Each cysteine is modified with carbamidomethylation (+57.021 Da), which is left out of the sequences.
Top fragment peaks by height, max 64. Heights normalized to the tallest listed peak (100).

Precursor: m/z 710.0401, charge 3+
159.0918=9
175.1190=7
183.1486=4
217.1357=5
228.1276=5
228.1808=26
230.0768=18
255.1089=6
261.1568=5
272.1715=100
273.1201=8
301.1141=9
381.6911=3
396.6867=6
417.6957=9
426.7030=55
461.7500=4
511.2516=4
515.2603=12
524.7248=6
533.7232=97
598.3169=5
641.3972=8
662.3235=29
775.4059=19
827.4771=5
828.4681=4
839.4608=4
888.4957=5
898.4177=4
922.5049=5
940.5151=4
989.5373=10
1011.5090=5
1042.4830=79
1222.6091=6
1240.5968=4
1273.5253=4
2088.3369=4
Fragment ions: y2 = 272.1715, y6 = 662.3235, y7 = 775.4059, b3 = 230.0768, y5 = 515.2603, y9 = 989.5373, b4 = 301.1141, a4 = 273.1201, y1 = 175.1190, b13-18 = 1222.6091, int. PLSTAQ = 598.3169, y8 = 888.4957, b11 = 1011.5090, b13 = 1240.5968, b10 = 898.4177, b6 = 511.2516
Interpretation: GDGAPLSTAQLQTLLFGADPR
Probability: 99%
Mods: none | Chemical formula: C93H150N26O31 | Theoretical neutral mass: 2127.0960 Da | Order taken from the database: G1-G3, P5-L6, S7-Q10, G17-D19

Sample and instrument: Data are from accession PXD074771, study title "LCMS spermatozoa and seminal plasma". Source organism: Equus caballus. Paired proteomic comparison of seminal plasma and spermatozoa fractions obtained from the same ejaculates of adult stallions. The aim is to compare abundance-based functional specialization between the two semen compartments. Sample conditions: material: spermatozoa (semen pellet). Digestion enzyme: trypsin. Setup: Q Exactive HF, HCD.